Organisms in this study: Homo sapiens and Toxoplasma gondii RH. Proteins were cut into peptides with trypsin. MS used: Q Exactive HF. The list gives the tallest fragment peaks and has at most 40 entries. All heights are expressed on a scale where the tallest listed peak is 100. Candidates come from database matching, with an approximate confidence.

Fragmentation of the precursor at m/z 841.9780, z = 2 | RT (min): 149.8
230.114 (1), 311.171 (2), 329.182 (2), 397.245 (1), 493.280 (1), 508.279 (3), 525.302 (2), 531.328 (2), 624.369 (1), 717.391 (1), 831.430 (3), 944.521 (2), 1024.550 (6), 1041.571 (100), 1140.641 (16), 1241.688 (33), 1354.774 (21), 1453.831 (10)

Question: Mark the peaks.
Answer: 531.328 y(5), 717.391 y(7), 831.430 y(8), 944.521 y(9), 1041.571 y(10), 1140.641 y(11), 1241.688 y(12), 1354.774 y(13), 1453.831 y(14), 230.114 b(2), 329.182 b(3), 1024.550 y(10)-NH3, 311.171 b(3)-H2O, 525.302 b(5)-H2O, 624.369 b(6)-H2O

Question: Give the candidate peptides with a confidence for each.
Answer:
* QTVITVPLNGEGVSIR (prob. 99%)

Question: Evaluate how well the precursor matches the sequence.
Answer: The calculated value is m/z 841.9754, and the resulting error is +3.1 ppm.

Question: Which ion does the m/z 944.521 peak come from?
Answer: The peak at m/z 944.521 comes from y(9), that is, the last 9 residues (LNGEGVSIR), charge 1+.

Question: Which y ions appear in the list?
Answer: y5, y7, y8, y9, y10, y11, y12, y13 and y14.